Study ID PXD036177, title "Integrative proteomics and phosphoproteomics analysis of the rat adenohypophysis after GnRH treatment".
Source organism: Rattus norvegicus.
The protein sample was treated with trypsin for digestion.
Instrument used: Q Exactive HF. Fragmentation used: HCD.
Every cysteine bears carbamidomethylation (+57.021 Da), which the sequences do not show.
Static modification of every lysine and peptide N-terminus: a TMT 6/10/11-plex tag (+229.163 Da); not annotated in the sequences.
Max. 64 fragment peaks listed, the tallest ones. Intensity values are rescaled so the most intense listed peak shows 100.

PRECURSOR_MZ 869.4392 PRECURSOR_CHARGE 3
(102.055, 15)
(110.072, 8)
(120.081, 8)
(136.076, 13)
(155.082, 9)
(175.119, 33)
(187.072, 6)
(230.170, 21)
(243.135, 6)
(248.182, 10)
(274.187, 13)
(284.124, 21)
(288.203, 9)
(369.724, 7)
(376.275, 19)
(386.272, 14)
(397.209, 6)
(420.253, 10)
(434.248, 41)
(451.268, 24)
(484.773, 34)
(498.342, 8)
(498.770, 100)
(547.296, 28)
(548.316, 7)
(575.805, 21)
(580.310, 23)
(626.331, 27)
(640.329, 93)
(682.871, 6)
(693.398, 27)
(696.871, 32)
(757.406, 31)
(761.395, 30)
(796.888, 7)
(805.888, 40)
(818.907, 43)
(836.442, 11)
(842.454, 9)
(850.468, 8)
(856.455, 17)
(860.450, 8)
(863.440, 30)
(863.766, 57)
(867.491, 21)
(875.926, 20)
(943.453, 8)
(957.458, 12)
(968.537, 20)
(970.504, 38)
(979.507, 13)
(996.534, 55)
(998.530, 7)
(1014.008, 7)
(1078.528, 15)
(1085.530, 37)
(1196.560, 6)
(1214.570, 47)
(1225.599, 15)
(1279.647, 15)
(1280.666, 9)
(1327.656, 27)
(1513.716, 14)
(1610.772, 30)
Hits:
  RPSPAEEPGELEDNYLEYLR, probability 0.99
Elemental formula: C112[13C]4H177N28[15N]O39
Matched intensity: 82%
Bond coverage: 16 of 19
From protein: FHF complex subunit HOOK-interacting protein 1B (Fhip1b, A0ABK0LEE8)
Protein positions: 551-570
Taxon: Rattus norvegicus
Stretches of unproven order: P2-A5
Ions assigned: 102.055 -> imm(E) | 136.076 -> imm(Y) | 155.082 -> internal-PG | 175.119 -> y1 | 187.072 -> internal-GE | 230.170 -> whole tag | 243.135 -> internal-EL | 284.124 -> internal-EPG | 288.203 -> y2 | 369.724 -> b5(2+) | 386.272 -> b1 | 397.209 -> internal-PGEL | 434.248 -> b6(2+) | 451.268 -> y3 | 498.770 -> b7(2+) | 547.296 -> b8(2+) | 575.805 -> b9(2+) | 580.310 -> y4 | 640.329 -> b10(2+) | 693.398 -> y5 | 696.871 -> b11(2+) | 761.395 -> b12(2+) | 796.888 -> y13-H2O(2+) | 805.888 -> y13(2+) | 818.907 -> b13(2+) | 850.468 -> b6-NH3 | 856.455 -> y6 | 863.440 -> p-H2O(3+) | 863.766 -> p-NH3(3+) | 867.491 -> b6 | 875.926 -> b14(2+) | 957.458 -> b15(2+) | 968.537 -> a7 | 970.504 -> y7 | 979.507 -> b7-NH3 | 996.534 -> b7 | 1014.008 -> b16(2+) | 1078.528 -> b17(2+) | 1085.530 -> y8 | 1196.560 -> y9-H2O | 1214.570 -> y9 | 1279.647 -> b10 | 1327.656 -> y10 | 1513.716 -> y12 | 1610.772 -> y13